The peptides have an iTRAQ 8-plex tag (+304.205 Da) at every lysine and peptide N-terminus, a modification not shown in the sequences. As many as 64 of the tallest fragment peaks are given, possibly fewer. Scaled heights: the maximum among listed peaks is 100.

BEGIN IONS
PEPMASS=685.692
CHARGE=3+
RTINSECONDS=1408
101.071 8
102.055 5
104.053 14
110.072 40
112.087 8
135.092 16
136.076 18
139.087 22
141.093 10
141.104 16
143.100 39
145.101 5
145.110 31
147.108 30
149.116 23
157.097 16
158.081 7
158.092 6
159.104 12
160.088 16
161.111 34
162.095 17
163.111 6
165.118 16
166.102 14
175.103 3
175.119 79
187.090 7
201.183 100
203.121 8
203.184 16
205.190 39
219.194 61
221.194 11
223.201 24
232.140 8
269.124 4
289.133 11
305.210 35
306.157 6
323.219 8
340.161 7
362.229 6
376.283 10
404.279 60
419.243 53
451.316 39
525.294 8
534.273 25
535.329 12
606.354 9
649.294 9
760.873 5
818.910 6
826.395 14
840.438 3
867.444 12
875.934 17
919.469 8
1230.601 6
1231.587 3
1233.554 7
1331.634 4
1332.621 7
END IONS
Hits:
#1 VMATTGGTNLRDDIMR	very high, 99%
Chemical formula: C77[13C]7H147N26[15N]O28S2; Theoretical neutral mass: 2054.0555 Da; Bonds covered: 8 of 15; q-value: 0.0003; Observed mass: 2054.054 Da
Annotated peaks: 104.053 immonium M | 112.087 immonium R-NH3 | 158.092 y1-NH3 | 175.119 y1 | 289.133 y2-NH3 | 305.210 intact tag | 306.157 y2 | 376.283 a1 | 404.279 b1 | 419.243 y3 | 534.273 y4 | 606.354 b3 | 649.294 y5 | 760.873 y14++ | 818.910 b13++ | 826.395 y15++ | 1331.634 y12-NH3

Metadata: Organism(s): Acanthochromis polyacanthus. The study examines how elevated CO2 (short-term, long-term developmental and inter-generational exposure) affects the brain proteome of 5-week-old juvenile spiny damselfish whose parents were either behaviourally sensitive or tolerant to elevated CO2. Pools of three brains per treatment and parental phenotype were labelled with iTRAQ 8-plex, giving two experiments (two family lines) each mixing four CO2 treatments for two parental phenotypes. Recorded for this sample: material: whole brain; time: juvenile, 5 weeks old; extract: protein, tryptic peptides, SCX fractionated; mixed channels: control and elevated CO2 (short-term, long-term, inter-generational) for sensitive and tolerant parental phenotypes. Proteins were digested with trypsin. Recorded on Q Exactive HF.